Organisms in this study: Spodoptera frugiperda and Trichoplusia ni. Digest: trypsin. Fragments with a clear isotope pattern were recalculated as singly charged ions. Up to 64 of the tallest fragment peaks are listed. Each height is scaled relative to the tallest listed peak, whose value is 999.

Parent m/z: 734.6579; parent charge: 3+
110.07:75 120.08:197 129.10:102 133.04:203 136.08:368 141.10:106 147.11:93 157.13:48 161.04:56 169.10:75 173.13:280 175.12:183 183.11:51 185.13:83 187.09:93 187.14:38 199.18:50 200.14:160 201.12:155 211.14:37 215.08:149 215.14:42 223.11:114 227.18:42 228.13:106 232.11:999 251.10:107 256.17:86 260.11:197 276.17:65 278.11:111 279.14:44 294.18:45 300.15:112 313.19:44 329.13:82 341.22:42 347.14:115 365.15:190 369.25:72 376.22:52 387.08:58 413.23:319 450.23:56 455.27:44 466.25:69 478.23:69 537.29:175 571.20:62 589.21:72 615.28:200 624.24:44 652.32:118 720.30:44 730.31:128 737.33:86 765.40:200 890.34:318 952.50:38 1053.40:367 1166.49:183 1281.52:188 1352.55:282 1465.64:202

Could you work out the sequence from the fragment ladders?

The 3+ precursor at m/z 734.6579 corresponds to a neutral mass of 2200.952 Da.

From the C-terminus, the y series, with water plus one proton (19.018) as its origin:
y1 175.12: +156.10 = R
y2 276.17: +101.05 = T
y3 413.23: +137.06 = H
y5 615.28: +202.05 = perhaps D + S (order unknown)
y6 730.31: +115.03 = D
y7 890.34: +160.03 = C(+57.02)
y8 1053.40: +163.06 = Y
y9 1166.49: +113.09 = L/I
y10 1281.52: +115.03 = D
y11 1352.55: +71.03 = A
y12 1465.64: +113.09 = L/I
Difference between MH+ and the last y ion: 736.32 = residues not identified by this step

b ions in order from the N-terminus, measured from a proton (1.007):
b2 260.11: +259.10 = perhaps C(+57.02) + V, or M + Q (order unknown)
b3 347.14: +87.03 = S
b5 624.24: +277.10 = perhaps N + Y (order unknown)
b6 737.33: +113.09 = L/I

From these steps alone: {259.10}S{277.10}LLADLYC[Carbamidomethyl]D{202.05}HTR. L is written for L/I.

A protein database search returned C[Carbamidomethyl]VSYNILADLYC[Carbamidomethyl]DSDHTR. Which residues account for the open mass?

Gap 259.10 -> C[Carbamidomethyl]V (259.099)
Gap 277.10 -> YN (277.106)
Gap 202.05 -> SD (202.059)
Whole peptide: calculated 2200.952 Da, measured 2200.952.

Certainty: 0.99
Fragment ions: 175.12 = y1, 276.17 = y2, 413.23 = y3, 615.28 = y5, 730.31 = y6, 890.34 = y7, 1053.40 = y8, 1166.49 = y9, 1281.52 = y10, 1352.55 = y11, 1465.64 = y12, 260.11 = b2, 347.14 = b3, 624.24 = b5, 737.33 = b6, 329.13 = b3-H2O, 720.30 = b6-NH3, 133.04 = a1, 232.11 = a2, 157.13 = int. LA-CO, 185.13 = int. LA, 199.18 = int. IL-CO, 200.14 = int. NI-CO, 223.11 = int. SY-CO, 227.18 = int. IL, 228.13 = int. NI, 251.10 = int. SY, 278.11 = int. YN, 300.15 = int. LAD, 341.22 = int. NIL, 365.15 = int. SYN, 478.23 = int. SYNI, 110.07 = imm H, 136.08 = imm Y